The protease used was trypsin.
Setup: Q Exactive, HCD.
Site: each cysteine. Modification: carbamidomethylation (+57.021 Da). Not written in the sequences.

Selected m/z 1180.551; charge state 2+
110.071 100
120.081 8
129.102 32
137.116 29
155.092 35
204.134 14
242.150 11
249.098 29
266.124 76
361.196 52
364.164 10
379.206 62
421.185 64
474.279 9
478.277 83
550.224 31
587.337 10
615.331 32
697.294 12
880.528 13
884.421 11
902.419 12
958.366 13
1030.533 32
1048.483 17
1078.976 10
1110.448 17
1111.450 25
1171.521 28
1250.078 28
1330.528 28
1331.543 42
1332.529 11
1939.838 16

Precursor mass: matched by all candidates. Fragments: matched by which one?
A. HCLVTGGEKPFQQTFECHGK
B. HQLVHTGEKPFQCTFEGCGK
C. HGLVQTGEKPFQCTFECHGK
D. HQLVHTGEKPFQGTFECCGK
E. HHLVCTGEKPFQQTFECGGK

Option B.

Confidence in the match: 0.99
Fragment ions:
* 204.13 = y2
* 364.16 = y3
* 421.19 = y4
* 550.22 = y5
* 697.29 = y6
* 958.37 = y8
* 1330.53 = y11
* 266.12 = b2
* 379.21 = b3
* 478.28 = b4
* 615.33 = b5
* 1030.53 = b9
* 1078.98 = b18^2
* 129.10 = y1-18
* 249.10 = b2-17
* 361.20 = b3-18
* 884.42 = b8-18
* 587.34 = a5
* 1171.52 = precursor-18^2
* 242.15 = int. QL
* 110.07 = H immonium
* 120.08 = F immonium